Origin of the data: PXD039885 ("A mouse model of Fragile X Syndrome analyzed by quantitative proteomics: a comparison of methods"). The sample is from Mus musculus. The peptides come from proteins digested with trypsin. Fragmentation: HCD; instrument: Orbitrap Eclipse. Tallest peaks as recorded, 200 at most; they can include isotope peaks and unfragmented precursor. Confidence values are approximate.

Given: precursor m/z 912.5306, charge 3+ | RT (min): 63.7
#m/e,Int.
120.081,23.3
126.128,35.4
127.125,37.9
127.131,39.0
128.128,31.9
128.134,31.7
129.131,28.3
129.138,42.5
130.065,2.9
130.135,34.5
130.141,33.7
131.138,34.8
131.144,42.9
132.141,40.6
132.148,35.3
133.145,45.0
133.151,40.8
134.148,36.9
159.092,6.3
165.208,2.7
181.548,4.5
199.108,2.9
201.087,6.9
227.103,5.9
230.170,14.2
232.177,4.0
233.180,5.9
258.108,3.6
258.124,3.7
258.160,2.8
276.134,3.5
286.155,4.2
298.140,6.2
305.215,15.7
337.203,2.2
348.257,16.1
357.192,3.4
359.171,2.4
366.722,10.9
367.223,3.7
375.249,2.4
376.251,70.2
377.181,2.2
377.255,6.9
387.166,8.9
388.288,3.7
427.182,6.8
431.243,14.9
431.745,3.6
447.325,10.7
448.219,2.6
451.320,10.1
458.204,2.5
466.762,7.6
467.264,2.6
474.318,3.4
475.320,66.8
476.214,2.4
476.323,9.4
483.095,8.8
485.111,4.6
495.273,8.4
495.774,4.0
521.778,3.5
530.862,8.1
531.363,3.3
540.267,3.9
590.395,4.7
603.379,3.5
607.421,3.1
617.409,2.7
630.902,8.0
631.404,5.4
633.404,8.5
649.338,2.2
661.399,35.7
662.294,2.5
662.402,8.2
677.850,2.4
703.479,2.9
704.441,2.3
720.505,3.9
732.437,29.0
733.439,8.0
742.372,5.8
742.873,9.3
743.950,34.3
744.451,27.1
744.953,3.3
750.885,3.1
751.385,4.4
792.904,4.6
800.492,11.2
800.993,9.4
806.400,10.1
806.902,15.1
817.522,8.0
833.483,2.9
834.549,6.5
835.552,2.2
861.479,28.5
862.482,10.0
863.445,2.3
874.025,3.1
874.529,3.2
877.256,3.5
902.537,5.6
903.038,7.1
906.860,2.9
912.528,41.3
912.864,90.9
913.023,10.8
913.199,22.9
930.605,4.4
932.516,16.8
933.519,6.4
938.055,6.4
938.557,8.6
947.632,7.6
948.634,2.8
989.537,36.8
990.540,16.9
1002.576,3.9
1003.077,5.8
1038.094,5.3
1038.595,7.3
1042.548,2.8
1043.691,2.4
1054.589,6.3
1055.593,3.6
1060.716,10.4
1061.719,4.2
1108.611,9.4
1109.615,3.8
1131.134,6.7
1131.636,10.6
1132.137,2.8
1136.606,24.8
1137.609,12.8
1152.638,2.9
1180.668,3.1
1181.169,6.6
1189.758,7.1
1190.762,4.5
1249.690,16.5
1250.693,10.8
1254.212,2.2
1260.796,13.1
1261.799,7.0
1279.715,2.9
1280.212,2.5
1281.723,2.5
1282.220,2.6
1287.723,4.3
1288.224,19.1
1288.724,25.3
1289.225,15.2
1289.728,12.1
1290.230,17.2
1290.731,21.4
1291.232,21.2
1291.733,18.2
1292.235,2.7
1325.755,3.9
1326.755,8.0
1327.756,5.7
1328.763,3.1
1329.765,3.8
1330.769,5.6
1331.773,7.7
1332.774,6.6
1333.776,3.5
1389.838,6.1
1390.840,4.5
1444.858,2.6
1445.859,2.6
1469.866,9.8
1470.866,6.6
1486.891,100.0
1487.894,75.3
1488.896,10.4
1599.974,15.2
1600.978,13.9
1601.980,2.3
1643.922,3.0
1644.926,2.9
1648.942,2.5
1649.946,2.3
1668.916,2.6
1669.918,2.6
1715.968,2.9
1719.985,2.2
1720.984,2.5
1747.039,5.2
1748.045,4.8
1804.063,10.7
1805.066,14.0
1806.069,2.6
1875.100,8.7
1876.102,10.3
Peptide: (tmtpro)-AVWAEAGFLPEAELLNLRK(tmtpro)
Reliability: 99%
Mods: a TMTpro tag on the N-terminus and a TMTpro tag on K19 | Theoretical neutral mass: 2734.5667 Da | Matched intensity: 80% | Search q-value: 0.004 | From protein: Transketolase (Tkt, P40142) | Position in protein: 84-102 | Precursor neutral mass: 2734.570 Da | Cleavage: one end was not made by the enzyme
Fragment matches: 120.081 [imm F], 126.128 [tag reporter], 127.125 [tag reporter], 127.131 [tag reporter], 128.128 [tag reporter], 128.134 [tag reporter], 129.131 [tag reporter], 129.138 [tag reporter], 130.135 [tag reporter], 130.141 [tag reporter], 131.138 [tag reporter], 131.144 [tag reporter], 132.141 [tag reporter], 132.148 [tag reporter], 133.145 [tag reporter], 133.151 [tag reporter], 134.148 [tag reporter], 159.092 [imm W], 199.108 [internal PE-CO], 201.087 [internal AE], 227.103 [internal PE], 258.108 [internal EAG], 258.124 [internal WA], 258.160 [internal VW-CO], 276.134 [internal AGF], 286.155 [internal VW], 298.140 [internal PEA], 305.215 [tag ion], 348.257 [a1], 357.192 [internal VWA], 376.251 [b1], 377.255 [b1 M+1], 387.166 [internal WAE], 427.182 [internal PEAE], 447.325 [a2], 451.320 [y1], 458.204 [internal WAEA], 474.318 [y5^2], 475.320 [b2], 476.323 [b2 M+1], 530.862 [y6^2], 531.363 [y6^2 M+1], 540.267 [internal PEAEL], 590.395 [y2-NH3], 607.421 [y2], 630.902 [y8^2], 631.404 [y8^2 M+1], 633.404 [a3], 661.399 [b3], 662.402 [b3 M+1], 703.479 [y3-NH3], 704.441 [a4], 720.505 [y3], 732.437 [b4], 733.439 [b4 M+1], 743.950 [y10^2], 744.451 [y10^2 M+1], 744.953 [y10^2 M+2], 800.492 [y11^2], 800.993 [y11^2 M+1], 817.522 [y4-NH3], 833.483 [a5], 834.549 [y4], 835.552 [y4 M+1], 861.479 [b5], 862.482 [b5 M+1], 874.025 [y12^2], 874.529 [y12^2 M+1], 902.537 [y13^2], 903.038 [y13^2 M+1], 906.860 [parent-NH3^3], 912.528 [parent^3], 912.864 [parent^3 M+1], 913.199 [parent^3 M+2], 930.605 [y5-NH3], 932.516 [b6], 933.519 [b6 M+1], 938.055 [y14^2], 938.557 [y14^2 M+1], 947.632 [y5], 948.634 [y5 M+1], 989.537 [b7], 990.540 [b7 M+1], 1002.576 [y15^2], 1003.077 [y15^2 M+1], 1038.094 [y16^2], 1038.595 [y16^2 M+1], 1043.691 [y6-NH3], 1060.716 [y6], 1061.719 [y6 M+1], 1108.611 [a8], 1109.615 [a8 M+1], 1131.134 [y17^2], 1131.636 [y17^2 M+1], 1132.137 [y17^2 M+2], 1136.606 [b8], 1137.609 [b8 M+1], 1180.668 [y18^2], 1181.169 [y18^2 M+1], 1189.758 [y7], 1190.762 [y7 M+1], 1249.690 [b9], 1250.693 [b9 M+1], 1260.796 [y8], 1261.799 [y8 M+1], 1389.838 [y9], 1390.840 [y9 M+1], 1469.866 [y10-NH3], 1470.866 [y10-NH3 M+1], 1486.891 [y10], 1487.894 [y10 M+1], 1488.896 [y10 M+2], 1599.974 [y11], 1600.978 [y11 M+1], 1601.980 [y11 M+2], 1747.039 [y12], 1748.045 [y12 M+1], 1804.063 [y13], 1805.066 [y13 M+1], 1806.069 [y13 M+2], 1875.100 [y14], 1876.102 [y14 M+1]